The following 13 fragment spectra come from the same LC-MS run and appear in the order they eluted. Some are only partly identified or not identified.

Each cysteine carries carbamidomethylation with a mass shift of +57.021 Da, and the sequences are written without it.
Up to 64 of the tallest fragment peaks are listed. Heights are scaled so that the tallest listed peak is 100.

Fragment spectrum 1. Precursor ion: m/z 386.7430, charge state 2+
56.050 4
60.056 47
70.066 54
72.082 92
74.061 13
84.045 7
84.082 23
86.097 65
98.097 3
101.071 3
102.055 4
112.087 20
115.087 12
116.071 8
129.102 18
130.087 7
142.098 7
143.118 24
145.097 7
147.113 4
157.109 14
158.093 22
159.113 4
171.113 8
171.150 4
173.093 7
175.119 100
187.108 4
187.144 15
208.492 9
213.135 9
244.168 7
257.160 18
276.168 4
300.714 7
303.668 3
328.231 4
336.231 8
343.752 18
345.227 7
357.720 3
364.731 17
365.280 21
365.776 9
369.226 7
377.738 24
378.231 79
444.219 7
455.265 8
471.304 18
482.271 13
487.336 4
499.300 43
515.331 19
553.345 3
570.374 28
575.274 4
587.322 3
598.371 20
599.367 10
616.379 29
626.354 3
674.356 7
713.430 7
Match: no confident match

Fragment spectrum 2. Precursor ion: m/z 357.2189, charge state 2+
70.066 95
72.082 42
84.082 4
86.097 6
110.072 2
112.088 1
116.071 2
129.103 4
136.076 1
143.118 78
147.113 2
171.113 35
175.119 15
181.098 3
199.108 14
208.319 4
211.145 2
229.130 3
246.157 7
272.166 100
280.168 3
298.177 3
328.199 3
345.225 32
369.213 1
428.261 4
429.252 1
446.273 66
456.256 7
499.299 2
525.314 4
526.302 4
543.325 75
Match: LGPTVAR (prob. 0.90)
Modifications: none
Theoretical neutral mass: 712.4232 Da
Mass error: +0.1 ppm
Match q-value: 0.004
Order not shown by the fragments: L1-G2
Annotation: {"272.17": "y5 2+", "70.07": "immonium P", "143.12": "a2", "543.33": "y5", "446.27": "y4", "72.08": "immonium V", "171.11": "b2", "345.23": "y3", "175.12": "y1", "199.11": "internal-PT", "246.16": "y2", "86.10": "immonium L/I", "525.31": "y5-H2O", "428.26": "y4-H2O", "526.30": "y5-NH3", "280.17": "internal-PTV-H2O", "229.13": "y2-NH3", "181.10": "internal-PT-H2O", "328.20": "y3-NH3", "298.18": "internal-PTV", "112.09": "immonium R-NH3", "369.21": "b4"}

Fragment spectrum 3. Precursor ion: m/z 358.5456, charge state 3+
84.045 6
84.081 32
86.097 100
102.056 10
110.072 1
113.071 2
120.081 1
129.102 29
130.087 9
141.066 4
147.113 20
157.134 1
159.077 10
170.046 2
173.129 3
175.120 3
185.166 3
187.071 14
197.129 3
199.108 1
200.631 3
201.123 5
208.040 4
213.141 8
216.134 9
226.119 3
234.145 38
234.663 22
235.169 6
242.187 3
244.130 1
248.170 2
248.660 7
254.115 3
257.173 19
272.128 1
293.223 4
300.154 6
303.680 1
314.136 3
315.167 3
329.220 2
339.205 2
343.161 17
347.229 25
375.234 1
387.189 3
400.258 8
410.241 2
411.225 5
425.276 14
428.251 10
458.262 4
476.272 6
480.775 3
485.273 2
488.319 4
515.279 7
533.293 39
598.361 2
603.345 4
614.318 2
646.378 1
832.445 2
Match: DLAKIADVTK (prob. 0.85); else another sequence or form (prob. 0.15)
Modifications: none
Theoretical neutral mass: 1072.6128 Da
Mass error: +2.0 ppm
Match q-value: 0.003
Order not shown by the fragments: D1-A3, A6-D7, V8-T9
Annotation: {"86.10": "immonium L/I", "533.29": "y5", "84.08": "immonium K-NH3", "129.10": "y1-H2O", "347.23": "y3", "147.11": "y1", "187.07": "internal-AD", "159.08": "internal-AD-CO", "428.25": "b4", "130.09": "y1-NH3", "400.26": "a4", "515.28": "y5-H2O", "300.15": "b3", "201.12": "a2", "411.23": "b4-NH3", "387.19": "internal-ADVT", "242.19": "internal-KI", "329.22": "y3-H2O", "410.24": "b4-H2O", "646.38": "y6"}

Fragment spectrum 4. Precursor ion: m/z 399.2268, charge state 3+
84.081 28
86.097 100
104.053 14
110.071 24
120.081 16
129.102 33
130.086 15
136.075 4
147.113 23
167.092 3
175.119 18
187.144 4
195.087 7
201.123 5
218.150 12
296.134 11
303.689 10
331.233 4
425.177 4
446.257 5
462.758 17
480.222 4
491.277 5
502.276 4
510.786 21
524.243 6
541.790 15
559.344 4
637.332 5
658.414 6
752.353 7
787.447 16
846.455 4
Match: no peptide assigned

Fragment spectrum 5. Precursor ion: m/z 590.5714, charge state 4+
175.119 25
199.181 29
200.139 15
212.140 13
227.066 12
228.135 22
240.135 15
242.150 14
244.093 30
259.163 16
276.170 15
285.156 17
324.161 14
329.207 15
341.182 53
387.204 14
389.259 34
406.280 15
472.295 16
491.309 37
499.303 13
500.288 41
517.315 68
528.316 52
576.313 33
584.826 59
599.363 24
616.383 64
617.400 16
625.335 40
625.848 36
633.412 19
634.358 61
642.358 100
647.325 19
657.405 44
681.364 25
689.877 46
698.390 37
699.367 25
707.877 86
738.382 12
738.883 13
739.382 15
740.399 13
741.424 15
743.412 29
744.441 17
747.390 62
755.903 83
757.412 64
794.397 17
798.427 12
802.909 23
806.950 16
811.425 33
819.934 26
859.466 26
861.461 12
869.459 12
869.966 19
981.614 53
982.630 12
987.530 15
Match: unknown

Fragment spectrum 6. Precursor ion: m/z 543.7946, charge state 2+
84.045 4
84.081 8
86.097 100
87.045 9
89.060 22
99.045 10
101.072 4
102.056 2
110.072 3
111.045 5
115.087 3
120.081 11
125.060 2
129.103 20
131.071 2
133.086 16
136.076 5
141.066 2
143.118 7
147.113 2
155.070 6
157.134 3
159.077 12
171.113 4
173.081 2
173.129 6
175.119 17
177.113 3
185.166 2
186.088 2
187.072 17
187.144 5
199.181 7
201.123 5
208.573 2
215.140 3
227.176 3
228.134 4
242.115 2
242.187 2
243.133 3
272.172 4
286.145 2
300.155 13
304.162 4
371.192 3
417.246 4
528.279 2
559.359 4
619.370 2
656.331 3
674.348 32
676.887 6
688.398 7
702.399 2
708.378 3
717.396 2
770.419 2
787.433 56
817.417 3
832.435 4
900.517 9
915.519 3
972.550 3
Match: DAILEQLER (prob. 0.90)
Modifications: none
Theoretical neutral mass: 1085.5717 Da
Mass error: +2.7 ppm
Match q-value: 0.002
Order not shown by the fragments: D1-A2, E5-Q6
Annotation: {"86.10": "immonium L/I", "787.43": "y6", "674.35": "y5", "187.07": "b2", "175.12": "y1", "300.16": "b3", "159.08": "a2", "900.52": "y7", "199.18": "internal-IL-CO", "101.07": "immonium Q", "417.25": "y3", "84.05": "immonium E-H2O", "304.16": "y2", "227.18": "internal-IL", "656.33": "y5-H2O", "243.13": "internal-LE", "371.19": "internal-LEQ", "215.14": "internal-LE-CO", "528.28": "y4-NH3", "102.06": "immonium E"}
Probable co-eluting peptide: LGGAVEGILTR (2+), giving b2 171.11, b3 228.13, y5 559.36, y6 688.40, y10 972.55

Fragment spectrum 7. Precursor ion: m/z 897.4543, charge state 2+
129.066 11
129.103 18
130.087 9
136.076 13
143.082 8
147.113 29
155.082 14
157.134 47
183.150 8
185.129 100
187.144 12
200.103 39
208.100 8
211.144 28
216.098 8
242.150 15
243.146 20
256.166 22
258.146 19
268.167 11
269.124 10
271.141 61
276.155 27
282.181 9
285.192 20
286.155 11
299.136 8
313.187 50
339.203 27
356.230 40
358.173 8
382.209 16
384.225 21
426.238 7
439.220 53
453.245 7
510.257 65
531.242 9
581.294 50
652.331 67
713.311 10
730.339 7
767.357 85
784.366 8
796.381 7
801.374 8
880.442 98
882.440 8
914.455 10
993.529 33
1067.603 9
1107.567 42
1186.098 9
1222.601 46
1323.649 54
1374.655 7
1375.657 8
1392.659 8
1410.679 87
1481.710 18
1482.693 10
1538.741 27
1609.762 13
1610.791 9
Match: no reliable match

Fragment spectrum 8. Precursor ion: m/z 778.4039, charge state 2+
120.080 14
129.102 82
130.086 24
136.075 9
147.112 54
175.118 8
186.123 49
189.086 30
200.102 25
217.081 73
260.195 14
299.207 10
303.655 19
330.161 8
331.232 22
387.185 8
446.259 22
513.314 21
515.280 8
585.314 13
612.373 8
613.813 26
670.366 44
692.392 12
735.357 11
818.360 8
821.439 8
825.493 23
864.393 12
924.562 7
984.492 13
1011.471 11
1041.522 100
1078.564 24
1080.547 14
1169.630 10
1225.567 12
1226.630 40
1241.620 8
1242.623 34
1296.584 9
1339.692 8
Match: unassigned

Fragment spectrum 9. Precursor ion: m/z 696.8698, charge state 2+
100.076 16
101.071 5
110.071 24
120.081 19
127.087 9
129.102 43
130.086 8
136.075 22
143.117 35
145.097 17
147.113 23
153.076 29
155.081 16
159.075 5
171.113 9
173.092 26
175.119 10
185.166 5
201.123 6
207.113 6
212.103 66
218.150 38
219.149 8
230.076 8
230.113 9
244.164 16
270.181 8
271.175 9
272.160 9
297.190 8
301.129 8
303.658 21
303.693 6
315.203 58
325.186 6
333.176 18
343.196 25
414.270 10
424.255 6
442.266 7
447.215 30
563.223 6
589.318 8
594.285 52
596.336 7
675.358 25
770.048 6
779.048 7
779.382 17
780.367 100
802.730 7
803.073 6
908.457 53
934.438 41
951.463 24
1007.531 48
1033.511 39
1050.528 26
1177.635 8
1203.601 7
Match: not identified

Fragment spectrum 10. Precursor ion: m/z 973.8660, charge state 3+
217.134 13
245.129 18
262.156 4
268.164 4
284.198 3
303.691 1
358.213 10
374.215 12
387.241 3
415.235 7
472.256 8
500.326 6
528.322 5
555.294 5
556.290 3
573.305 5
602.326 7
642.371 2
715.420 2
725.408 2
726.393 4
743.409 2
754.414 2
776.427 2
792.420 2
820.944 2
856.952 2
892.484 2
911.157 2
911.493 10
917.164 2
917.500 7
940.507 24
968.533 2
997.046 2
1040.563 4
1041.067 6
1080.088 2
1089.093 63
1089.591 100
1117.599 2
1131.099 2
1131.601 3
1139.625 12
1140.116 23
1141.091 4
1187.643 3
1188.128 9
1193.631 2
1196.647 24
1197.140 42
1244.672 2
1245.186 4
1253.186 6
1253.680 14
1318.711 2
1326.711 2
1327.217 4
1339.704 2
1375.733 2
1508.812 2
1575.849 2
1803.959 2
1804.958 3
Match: not identified

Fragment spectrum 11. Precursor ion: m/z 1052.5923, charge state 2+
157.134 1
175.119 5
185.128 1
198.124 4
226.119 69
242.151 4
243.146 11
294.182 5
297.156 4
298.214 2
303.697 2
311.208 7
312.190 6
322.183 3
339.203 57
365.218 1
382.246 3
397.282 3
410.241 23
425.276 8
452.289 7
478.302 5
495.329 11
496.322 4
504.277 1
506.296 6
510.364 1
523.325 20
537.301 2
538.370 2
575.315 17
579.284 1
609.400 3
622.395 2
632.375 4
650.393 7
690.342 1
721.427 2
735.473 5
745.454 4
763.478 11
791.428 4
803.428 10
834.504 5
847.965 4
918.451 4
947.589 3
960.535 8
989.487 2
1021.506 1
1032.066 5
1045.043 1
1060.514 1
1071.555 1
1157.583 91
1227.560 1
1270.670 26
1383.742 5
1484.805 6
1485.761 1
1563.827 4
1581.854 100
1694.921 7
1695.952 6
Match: LAPQLPALLPATDLDALSER (prob. 0.99)
Modifications: none
Theoretical neutral mass: 2103.1576 Da
Mass error: +5.9 ppm
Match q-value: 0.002
Order not shown by the fragments: L1-A2, P3-Q4, A7-T12, L17-E19
Annotation: {"1581.85": "y15", "339.20": "internal-PQL", "410.24": "b4", "523.33": "b5", "575.32": "y5", "495.33": "a5", "803.43": "y7", "960.54": "y18 2+", "1694.92": "y16", "1484.81": "y14", "506.30": "b5-NH3", "1695.95": "b17-H2O", "175.12": "y1", "918.45": "y8", "1563.83": "y15-H2O", "791.43": "y15 2+", "297.16": "internal-APQ", "847.97": "y16 2+", "382.25": "a4", "298.21": "internal-ALL", "185.13": "b2", "690.34": "y6", "157.13": "a2", "504.28": "y4"}

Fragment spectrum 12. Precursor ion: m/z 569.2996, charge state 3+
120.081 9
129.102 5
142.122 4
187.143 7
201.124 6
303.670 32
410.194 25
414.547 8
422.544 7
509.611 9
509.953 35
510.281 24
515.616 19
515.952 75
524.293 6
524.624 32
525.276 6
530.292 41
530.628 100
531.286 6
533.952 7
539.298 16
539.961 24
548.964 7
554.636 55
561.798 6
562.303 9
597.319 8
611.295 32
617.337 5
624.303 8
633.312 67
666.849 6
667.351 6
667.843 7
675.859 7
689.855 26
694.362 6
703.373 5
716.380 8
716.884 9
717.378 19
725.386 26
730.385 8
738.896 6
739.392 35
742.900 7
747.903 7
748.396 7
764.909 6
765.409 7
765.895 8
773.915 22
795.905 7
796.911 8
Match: unassigned

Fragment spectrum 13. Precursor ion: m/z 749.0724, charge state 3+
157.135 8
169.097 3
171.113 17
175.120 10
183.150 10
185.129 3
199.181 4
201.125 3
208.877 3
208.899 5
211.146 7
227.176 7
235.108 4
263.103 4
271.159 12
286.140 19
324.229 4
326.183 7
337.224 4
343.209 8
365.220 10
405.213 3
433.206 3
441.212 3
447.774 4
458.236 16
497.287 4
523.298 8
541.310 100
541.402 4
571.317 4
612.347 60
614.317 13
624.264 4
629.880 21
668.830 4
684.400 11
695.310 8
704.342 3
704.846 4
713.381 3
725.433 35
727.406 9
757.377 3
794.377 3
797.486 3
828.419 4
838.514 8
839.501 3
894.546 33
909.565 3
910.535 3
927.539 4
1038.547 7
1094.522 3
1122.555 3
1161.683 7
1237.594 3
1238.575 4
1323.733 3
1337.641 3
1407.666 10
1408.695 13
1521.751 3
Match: AVDFFDVKGDLEALLAPVAVR (prob. 0.50); else another sequence or form (prob. 0.50)
Annotation: {"286.14": "b3", "171.11": "b2", "175.12": "y1", "1407.67": "b13", "695.31": "b6", "668.83": "b12 2+", "704.85": "b13 2+ isotope", "1094.52": "b10", "794.38": "b7", "433.21": "b4", "405.21": "a4", "704.34": "b13 2+"}

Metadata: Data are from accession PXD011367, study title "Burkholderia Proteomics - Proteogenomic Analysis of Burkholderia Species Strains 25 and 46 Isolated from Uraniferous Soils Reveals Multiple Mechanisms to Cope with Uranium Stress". Organism(s): Burkholderia sp. H5.7(2011). Recorded for this sample: strain: SRS-46; genome: SAMN08567954; material: cells; treatment: untreated (no uranium); dose: 0 µM uranium; time: 1 day; medium: 4 M medium with 0.04% yeast extract. Digestion: trypsin. Instrument of acquisition: Q Exactive.